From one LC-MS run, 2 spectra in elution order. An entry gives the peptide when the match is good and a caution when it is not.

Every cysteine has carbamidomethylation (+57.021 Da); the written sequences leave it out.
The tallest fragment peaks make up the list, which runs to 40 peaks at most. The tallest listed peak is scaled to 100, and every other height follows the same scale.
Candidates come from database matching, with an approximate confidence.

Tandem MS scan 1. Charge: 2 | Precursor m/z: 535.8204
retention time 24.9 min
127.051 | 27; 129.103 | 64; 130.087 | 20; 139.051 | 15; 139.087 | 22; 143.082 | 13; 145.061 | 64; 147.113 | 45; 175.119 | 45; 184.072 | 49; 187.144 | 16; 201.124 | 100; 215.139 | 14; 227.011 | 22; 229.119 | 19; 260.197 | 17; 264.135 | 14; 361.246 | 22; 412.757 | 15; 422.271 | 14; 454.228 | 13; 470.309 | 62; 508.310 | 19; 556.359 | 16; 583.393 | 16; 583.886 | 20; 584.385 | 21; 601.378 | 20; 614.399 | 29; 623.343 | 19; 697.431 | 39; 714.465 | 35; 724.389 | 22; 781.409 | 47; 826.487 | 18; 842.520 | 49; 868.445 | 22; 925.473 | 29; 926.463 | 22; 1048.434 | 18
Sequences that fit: unassigned

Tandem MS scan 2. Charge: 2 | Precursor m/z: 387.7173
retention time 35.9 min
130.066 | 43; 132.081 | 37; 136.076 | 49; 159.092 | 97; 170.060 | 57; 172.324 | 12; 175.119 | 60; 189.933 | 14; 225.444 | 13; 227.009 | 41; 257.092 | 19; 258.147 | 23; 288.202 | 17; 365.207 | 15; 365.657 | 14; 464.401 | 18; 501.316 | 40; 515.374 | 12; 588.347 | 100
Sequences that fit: no reliable match

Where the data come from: Taxon: Homo sapiens. Digestion enzyme: trypsin. The spectra come from Orbitrap Exploris 480, and fragmentation was by HCD.